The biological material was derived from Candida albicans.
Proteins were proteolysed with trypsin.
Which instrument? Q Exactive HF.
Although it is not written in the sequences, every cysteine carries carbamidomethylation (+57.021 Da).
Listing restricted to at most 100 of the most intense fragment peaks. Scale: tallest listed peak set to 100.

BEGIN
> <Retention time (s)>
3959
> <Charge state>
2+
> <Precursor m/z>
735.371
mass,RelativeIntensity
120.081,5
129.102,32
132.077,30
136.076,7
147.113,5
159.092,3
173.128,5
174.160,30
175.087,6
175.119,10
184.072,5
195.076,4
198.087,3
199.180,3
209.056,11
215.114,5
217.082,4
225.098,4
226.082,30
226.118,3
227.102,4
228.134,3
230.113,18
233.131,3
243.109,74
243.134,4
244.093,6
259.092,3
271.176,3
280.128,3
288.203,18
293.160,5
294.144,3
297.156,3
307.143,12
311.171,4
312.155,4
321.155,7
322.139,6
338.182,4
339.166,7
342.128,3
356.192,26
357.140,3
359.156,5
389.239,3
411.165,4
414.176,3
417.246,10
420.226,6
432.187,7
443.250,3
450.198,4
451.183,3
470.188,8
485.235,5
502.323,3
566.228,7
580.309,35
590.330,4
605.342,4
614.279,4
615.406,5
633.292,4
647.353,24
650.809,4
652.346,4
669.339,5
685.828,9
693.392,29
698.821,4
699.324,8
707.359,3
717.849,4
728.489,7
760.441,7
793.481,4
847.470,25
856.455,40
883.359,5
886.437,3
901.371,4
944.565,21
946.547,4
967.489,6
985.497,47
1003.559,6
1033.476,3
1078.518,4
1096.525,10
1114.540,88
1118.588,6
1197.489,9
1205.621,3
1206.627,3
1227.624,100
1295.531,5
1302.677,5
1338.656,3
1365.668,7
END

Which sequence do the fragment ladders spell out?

Neutral precursor mass: 1468.727 Da, from m/z 735.371 at charge 2+.

From a start of water plus a proton (19.018), the y ions read from the C-terminal end:
y1 175.119: +156.101 = R
y2 288.203: +113.084 = L/I
y3 417.246: +129.043 = E
y4 580.309: +163.063 = Y
y5 693.392: +113.083 = L/I
y6 856.455: +163.063 = Y
y7 985.497: +129.042 = E
y8 1114.540: +129.043 = E
y9 1227.624: +113.084 = L/I
What remains between the final y ion and the whole peptide (MH+)? 242.11 = a gap that fits E + L/I, or N + Q (order open)

b series, read from the N-terminus, beginning at a proton (1.007):
b2 243.109: +242.102 = a gap that fits N + Q (order open)
b3 356.192: +113.083 = L/I
b4 485.235: +129.043 = E
b5 614.279: +129.044 = E

The steps fix [gap 242.102]LEEYLYELR, where a mass stands for residues that they leave open. L is written for L/I.

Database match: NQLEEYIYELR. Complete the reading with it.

242.102: NQ, 242.102 by calculation
Peptide mass: 1468.720 Da (calculated).

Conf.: confident, 99%
Annotated peaks: 136.076 is immonium Y, 175.119 is y1, 215.114 is a2, 225.098 is b2-H2O, 226.082 is b2-NH3, 243.109 is b2, 243.134 is int. LE, 259.092 is int. EE, 271.176 is y2-NH3, 288.203 is y2, 338.182 is b3-H2O, 339.166 is b3-NH3, 356.192 is b3, 417.246 is y3, 485.235 is b4, 580.309 is y4, 614.279 is b5, 669.339 is y10-H2O++, 693.392 is y5, 856.455 is y6, 967.489 is y7-H2O, 985.497 is y7, 1096.525 is y8-H2O, 1114.540 is y8, 1227.624 is y9, 1338.656 is y10-NH3